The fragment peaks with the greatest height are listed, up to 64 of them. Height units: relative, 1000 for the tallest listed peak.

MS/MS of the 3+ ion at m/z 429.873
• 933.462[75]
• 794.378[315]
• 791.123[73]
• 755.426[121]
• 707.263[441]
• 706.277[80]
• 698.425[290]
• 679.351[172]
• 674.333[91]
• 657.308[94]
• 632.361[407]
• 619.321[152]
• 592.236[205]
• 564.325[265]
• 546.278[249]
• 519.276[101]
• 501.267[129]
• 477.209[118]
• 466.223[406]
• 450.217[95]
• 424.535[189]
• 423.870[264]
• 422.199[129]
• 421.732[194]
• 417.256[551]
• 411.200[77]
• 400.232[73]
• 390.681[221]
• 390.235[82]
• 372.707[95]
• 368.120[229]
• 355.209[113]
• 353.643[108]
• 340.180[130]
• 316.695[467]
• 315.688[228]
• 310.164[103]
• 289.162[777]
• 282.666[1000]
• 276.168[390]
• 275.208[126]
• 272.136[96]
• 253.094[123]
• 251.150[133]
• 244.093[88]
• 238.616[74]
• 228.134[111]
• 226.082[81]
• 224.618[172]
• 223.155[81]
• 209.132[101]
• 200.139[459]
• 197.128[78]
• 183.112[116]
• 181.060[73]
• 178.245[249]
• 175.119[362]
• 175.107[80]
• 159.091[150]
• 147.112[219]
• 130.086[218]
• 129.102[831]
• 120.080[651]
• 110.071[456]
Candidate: QDLHDDFKNR
Estimated confidence: almost certain
Modified residues: none | Calculated monoisotopic mass: 1286.6004 Da | Share of listed intensity explained: 51% | Cleavages seen: 8 of 9 | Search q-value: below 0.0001 | Observed mass: 1286.597 Da | Residues the ladder does not order: Q1-D2
Ions assigned:
• 933.462[75] = ?
• 794.378[315] = y6
• 791.123[73] = ?
• 755.426[121] = ?
• 707.263[441] = b6-NH3
• 706.277[80] = b6-H2O
• 698.425[290] = ?
• 679.351[172] = y5
• 674.333[91] = ?
• 657.308[94] = ?
• 632.361[407] = ?
• 619.321[152] = ?
• 592.236[205] = b5-NH3
• 564.325[265] = y4
• 546.278[249] = ?
• 519.276[101] = ?
• 501.267[129] = ?
• 477.209[118] = b4-NH3
• 466.223[406] = y7++
• 450.217[95] = ?
• 424.535[189] = ?
• 423.870[264] = precursor-H2O+++
• 422.199[129] = ?
• 421.732[194] = ?
• 417.256[551] = y3
• 411.200[77] = ?
• 400.232[73] = y3-NH3
• 390.681[221] = ?
• 390.235[82] = ?
• 372.707[95] = ?
• 368.120[229] = internal-HDD
• 355.209[113] = ?
• 353.643[108] = b6-H2O++
• 340.180[130] = y5++
• 316.695[467] = ?
• 315.688[228] = ?
• 310.164[103] = ?
• 289.162[777] = y2
• 282.666[1000] = y4++
• 276.168[390] = ?
• 275.208[126] = ?
• 272.136[96] = y2-NH3
• 253.094[123] = internal-HD
• 251.150[133] = internal-LH
• 244.093[88] = b2
• 238.616[74] = b4-H2O++
• 228.134[111] = ?
• 226.082[81] = b2-H2O
• 224.618[172] = ?
• 223.155[81] = internal-LH-CO
• 209.132[101] = y3++
• 200.139[459] = ?
• 197.128[78] = ?
• 183.112[116] = ?
• 181.060[73] = ?
• 178.245[249] = ?
• 175.119[362] = y1
• 175.107[80] = ?
• 159.091[150] = ?
• 147.112[219] = ?
• 130.086[218] = ?
• 129.102[831] = ?
• 120.080[651] = immonium F
• 110.071[456] = immonium H

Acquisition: The sample was obtained from Prevotella intermedia ATCC 25611 = DSM 20706. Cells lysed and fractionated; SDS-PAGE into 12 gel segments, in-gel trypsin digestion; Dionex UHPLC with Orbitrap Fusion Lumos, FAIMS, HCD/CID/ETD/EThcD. Sample details: strain: ATCC 25611. Proteolysis was carried out with trypsin. The experiment used Orbitrap Fusion Lumos as its mass spectrometer.